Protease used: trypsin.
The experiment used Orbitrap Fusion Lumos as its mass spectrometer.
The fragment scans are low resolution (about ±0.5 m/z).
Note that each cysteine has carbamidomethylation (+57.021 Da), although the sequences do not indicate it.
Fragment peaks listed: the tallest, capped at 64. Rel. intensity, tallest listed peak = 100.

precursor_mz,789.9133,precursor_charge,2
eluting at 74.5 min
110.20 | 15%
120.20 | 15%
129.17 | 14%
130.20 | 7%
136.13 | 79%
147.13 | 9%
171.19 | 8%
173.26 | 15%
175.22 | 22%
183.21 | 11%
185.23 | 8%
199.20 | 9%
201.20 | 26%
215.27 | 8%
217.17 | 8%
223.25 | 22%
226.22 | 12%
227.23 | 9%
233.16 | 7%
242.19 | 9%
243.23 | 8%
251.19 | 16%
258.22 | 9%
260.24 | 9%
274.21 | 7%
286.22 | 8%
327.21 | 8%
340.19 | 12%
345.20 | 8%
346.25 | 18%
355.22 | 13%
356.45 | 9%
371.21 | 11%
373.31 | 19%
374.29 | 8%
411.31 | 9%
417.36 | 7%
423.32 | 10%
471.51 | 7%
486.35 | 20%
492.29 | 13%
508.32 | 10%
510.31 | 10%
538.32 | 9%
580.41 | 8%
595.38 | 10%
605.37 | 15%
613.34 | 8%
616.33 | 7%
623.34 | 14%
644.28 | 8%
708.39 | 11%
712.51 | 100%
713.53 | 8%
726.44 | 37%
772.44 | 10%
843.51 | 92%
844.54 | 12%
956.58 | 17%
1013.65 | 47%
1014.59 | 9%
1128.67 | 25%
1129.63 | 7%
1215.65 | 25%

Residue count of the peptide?
A total of 14 residues.

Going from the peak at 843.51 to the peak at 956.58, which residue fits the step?
That is a gap of 113.07, so it matches leucine or isoleucine (L/I) (residue mass 113.08).

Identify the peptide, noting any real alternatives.
ISYSDGIMPELVVR
ID confidence: 0.99
Runners-up: none

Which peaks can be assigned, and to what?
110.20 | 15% [?]
120.20 | 15% [?]
129.17 | 14% [?]
130.20 | 7% [?]
136.13 | 79% [immonium Y]
147.13 | 9% [?]
171.19 | 8% [?]
173.26 | 15% [a2]
175.22 | 22% [y1]
183.21 | 11% [b2-18]
185.23 | 8% [?]
199.20 | 9% [?]
201.20 | 26% [b2]
215.27 | 8% [?]
217.17 | 8% [?]
223.25 | 22% [?]
226.22 | 12% [?]
227.23 | 9% [?]
233.16 | 7% [?]
242.19 | 9% [?]
243.23 | 8% [?]
251.19 | 16% [?]
258.22 | 9% [?]
260.24 | 9% [?]
274.21 | 7% [y2]
286.22 | 8% [?]
327.21 | 8% [?]
340.19 | 12% [?]
345.20 | 8% [?]
346.25 | 18% [b3-18]
355.22 | 13% [y3-18]
356.45 | 9% [?]
371.21 | 11% [?]
373.31 | 19% [y3]
374.29 | 8% [?]
411.31 | 9% [?]
417.36 | 7% [?]
423.32 | 10% [a4]
471.51 | 7% [?]
486.35 | 20% [y4]
492.29 | 13% [?]
508.32 | 10% [?]
510.31 | 10% [?]
538.32 | 9% [a5]
580.41 | 8% [?]
595.38 | 10% [a6]
605.37 | 15% [b6-18]
613.34 | 8% [?]
616.33 | 7% [?]
623.34 | 14% [b6]
644.28 | 8% [?]
708.39 | 11% [a7]
712.51 | 100% [y6]
713.53 | 8% [y6 13C]
726.44 | 37% [?]
772.44 | 10% [?]
843.51 | 92% [y7]
844.54 | 12% [y7 13C]
956.58 | 17% [y8]
1013.65 | 47% [y9]
1014.59 | 9% [y9 13C]
1128.67 | 25% [y10]
1129.63 | 7% [y10 13C]
1215.65 | 25% [y11]

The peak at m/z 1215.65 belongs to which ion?
m/z 1215.65 is due to y11, that is, the last 11 residues (SDGIMPELVVR), charge 1+.

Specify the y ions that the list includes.
y1, y2, y3, y4, y6, y7, y8, y9, y10 and y11.